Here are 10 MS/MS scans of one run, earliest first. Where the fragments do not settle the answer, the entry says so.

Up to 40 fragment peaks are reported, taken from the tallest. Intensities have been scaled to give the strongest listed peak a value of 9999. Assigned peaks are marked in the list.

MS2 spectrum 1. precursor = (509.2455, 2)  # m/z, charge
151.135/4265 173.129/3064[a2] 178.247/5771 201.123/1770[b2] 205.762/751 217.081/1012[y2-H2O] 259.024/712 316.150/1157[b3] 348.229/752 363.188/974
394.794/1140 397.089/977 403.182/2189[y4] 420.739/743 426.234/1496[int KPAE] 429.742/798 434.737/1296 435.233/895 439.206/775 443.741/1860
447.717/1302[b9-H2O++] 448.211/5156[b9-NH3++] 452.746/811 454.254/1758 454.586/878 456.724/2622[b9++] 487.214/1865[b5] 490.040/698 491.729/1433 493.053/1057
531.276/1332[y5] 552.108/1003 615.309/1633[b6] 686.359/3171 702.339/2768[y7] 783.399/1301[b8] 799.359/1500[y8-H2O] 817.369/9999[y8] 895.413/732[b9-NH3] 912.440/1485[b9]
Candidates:
1. SLDGNKPAES (0.99)
Chemical formula: C41H68N12O18
Matched intensity: 57%
Precursor neutral mass: 1016.476 Da

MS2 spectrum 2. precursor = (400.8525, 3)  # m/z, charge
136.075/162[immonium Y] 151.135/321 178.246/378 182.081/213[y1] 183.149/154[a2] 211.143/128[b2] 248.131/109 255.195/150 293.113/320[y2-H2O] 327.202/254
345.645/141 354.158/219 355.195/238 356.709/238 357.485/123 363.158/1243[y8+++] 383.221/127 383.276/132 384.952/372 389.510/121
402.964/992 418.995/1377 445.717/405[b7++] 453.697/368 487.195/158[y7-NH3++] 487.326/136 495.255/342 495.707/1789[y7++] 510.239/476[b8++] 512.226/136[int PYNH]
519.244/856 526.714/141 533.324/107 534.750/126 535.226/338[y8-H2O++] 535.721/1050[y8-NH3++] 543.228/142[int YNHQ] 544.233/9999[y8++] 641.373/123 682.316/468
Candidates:
1. LPYNHQHEY (0.99)
Chemical formula: C55H73N15O16
Matched intensity: 68%
Precursor neutral mass: 1199.536 Da

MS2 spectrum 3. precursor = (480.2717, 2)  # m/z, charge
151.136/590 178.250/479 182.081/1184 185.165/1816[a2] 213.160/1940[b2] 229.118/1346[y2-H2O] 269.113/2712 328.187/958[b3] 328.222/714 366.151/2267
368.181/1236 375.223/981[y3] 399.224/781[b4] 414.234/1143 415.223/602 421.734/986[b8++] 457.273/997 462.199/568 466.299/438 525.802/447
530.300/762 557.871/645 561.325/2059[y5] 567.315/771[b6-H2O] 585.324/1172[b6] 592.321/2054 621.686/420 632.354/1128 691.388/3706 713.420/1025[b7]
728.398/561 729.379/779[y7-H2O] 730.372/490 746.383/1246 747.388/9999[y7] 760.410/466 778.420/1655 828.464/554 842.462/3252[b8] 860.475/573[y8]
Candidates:
1. VLDASVKEV (0.99)
Chemical formula: C42H74N10O15
Matched intensity: 51%
Precursor neutral mass: 958.529 Da

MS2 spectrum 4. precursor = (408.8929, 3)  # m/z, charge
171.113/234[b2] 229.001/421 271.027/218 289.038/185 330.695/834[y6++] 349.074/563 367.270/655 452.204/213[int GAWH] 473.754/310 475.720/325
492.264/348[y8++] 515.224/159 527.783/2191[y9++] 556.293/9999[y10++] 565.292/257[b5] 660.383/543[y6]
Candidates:
1. IGAWHPARVAF (0.90)
Chemical formula: C59H85N17O12
Matched intensity: 84%
Precursor neutral mass: 1223.657 Da

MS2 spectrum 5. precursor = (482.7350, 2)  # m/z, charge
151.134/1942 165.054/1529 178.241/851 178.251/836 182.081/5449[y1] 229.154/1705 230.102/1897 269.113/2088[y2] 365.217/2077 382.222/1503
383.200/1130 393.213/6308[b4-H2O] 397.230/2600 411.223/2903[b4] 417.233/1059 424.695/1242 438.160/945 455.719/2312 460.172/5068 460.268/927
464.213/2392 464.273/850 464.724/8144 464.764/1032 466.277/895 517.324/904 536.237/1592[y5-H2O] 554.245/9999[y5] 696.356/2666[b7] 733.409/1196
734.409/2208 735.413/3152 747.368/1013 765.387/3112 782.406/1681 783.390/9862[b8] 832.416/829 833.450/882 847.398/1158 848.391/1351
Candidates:
1. EPALPSTSY (0.90)
Chemical formula: C43H65N9O16
Matched intensity: 41%
Precursor neutral mass: 963.455 Da

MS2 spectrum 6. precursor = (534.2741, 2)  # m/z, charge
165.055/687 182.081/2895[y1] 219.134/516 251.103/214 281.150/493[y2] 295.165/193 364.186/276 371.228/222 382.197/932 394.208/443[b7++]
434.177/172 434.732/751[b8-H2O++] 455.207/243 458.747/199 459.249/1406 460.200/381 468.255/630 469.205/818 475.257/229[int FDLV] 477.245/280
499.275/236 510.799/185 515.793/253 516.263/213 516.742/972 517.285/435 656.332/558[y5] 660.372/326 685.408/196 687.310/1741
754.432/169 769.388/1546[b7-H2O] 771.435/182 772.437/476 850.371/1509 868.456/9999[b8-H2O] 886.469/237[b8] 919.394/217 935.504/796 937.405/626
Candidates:
1. EPGKFDLVY (0.90)
Chemical formula: C51H74N10O15
Matched intensity: 52%
Precursor neutral mass: 1066.534 Da

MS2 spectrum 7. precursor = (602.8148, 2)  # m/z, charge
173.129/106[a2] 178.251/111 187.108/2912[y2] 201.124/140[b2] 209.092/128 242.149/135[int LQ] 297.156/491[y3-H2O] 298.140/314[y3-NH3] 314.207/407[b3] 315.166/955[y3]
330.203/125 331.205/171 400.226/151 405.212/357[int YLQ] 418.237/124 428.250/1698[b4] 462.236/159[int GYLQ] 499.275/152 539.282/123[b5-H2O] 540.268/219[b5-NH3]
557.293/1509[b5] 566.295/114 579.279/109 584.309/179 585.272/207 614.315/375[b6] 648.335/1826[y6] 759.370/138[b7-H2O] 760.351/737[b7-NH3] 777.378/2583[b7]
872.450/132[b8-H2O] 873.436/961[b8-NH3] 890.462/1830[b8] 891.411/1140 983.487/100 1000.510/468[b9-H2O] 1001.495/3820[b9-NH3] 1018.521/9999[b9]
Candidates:
1. SLLNEGYLQPA (0.99)
Chemical formula: C54H85N13O18
Matched intensity: 92%
Precursor neutral mass: 1203.615 Da

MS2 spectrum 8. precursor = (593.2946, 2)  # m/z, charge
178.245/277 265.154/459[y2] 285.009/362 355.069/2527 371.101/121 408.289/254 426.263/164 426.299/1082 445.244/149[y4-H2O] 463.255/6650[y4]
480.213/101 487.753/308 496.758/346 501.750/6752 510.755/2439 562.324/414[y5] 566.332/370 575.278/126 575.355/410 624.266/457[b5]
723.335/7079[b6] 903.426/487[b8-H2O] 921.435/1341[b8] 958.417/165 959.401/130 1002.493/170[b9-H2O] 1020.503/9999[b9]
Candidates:
1. FPSEYVPTVF (0.90)
Chemical formula: C59H80N10O16
Matched intensity: 63%
Precursor neutral mass: 1184.575 Da

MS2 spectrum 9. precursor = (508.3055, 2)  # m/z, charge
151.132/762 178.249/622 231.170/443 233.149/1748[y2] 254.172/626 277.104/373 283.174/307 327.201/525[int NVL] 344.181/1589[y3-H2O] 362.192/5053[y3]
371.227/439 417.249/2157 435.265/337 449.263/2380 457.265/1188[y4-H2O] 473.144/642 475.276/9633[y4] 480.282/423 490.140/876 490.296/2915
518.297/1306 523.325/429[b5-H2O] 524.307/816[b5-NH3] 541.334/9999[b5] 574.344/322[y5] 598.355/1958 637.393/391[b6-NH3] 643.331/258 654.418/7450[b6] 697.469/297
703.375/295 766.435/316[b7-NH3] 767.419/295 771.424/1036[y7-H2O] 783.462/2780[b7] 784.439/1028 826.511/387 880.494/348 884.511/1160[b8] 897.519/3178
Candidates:
1. LLTNVLETL (0.99)
Chemical formula: C46H82N10O15
Matched intensity: 66%
Precursor neutral mass: 1014.596 Da

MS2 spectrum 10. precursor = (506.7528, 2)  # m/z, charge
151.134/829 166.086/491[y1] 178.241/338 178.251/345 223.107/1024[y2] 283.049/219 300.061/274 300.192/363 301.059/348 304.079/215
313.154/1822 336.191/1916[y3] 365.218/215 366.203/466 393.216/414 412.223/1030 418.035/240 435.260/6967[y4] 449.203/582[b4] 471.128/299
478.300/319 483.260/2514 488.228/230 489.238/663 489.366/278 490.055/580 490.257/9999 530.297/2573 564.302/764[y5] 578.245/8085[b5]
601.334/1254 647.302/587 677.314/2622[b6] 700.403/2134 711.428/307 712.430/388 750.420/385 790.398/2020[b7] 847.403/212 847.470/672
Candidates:
1. DGYLEVIGF (0.60)
2. DGYIEVIGF (0.40)
Precursor neutral mass: 1011.491 Da

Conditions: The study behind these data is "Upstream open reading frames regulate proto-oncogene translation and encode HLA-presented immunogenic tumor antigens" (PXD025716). Taxon: Homo sapiens. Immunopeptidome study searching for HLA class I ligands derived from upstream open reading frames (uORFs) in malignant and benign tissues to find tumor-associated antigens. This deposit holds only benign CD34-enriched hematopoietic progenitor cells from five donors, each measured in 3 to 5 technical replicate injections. Sample details: material: CD34-enriched hematopoietic progenitor cells from mobilized blood; clinical group: benign (no hematological malignancy); extract: HLA class I peptides (W6/32 immunoaffinity); method: nano-LC-MS/MS, Orbitrap Fusion Lumos, CID, positive. Enzyme field: none; sample not digested. Ions fragmented via CID.